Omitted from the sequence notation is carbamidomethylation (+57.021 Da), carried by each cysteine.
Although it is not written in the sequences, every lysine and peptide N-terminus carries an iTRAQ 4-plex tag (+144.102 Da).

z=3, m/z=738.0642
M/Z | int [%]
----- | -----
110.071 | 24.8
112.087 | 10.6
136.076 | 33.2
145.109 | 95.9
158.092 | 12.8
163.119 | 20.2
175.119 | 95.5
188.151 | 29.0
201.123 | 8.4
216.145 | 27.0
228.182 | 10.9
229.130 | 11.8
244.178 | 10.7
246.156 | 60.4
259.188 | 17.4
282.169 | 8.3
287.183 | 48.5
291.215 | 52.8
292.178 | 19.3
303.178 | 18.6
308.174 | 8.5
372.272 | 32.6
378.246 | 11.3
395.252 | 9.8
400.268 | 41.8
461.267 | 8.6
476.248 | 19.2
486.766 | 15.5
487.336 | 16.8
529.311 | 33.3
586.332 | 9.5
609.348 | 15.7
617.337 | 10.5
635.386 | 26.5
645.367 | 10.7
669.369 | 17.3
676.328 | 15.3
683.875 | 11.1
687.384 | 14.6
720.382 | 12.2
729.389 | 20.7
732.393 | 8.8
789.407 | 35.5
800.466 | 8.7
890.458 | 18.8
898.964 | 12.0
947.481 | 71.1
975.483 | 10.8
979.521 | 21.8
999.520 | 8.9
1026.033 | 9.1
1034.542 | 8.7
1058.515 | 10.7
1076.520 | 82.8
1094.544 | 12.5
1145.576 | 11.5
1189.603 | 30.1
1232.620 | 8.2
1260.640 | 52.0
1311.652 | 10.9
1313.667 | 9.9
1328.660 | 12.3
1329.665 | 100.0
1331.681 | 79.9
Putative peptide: ASIGATSNKDTQDILYAR - 99%
Modifications: only the fixed ones | Calculated monoisotopic mass: 2211.1739 Da | Share of listed intensity explained: 35% | Cleavages seen: 11 of 17 | From protein: Citramalyl-CoA lyase, mitochondrial (Clybl, Q8R4N0) | Residues: 207-224 | Organism: Mus musculus | Neutral mass: 2211.171 Da | Stretches of unproven order: G4-T6, T11-D13, I14-Y16
Peak identities: 175.12 y1 | 246.16 y2 | 635.39 y5 | 979.52 y8 | 1094.54 y9 | 683.88 y10^2+ | 898.96 y15^2+ | 216.15 b1 | 303.18 b2 | 645.37 b6 | 732.39 b7 | 617.34 b10^2+ | 789.41 b13^2+ | 158.09 y1-NH3 | 229.13 y2-NH3 | 890.46 y15-NH3^2+ | 188.15 a1 | 112.09 imm. R-NH3 | 136.08 imm. Y | 145.11 cleaved tag

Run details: The specimen is from Mus musculus. The sample: material: sperm; itraq mix: Cmtm4 knockout and wild type. Protease for the digest: trypsin. Spectra from Q Exactive.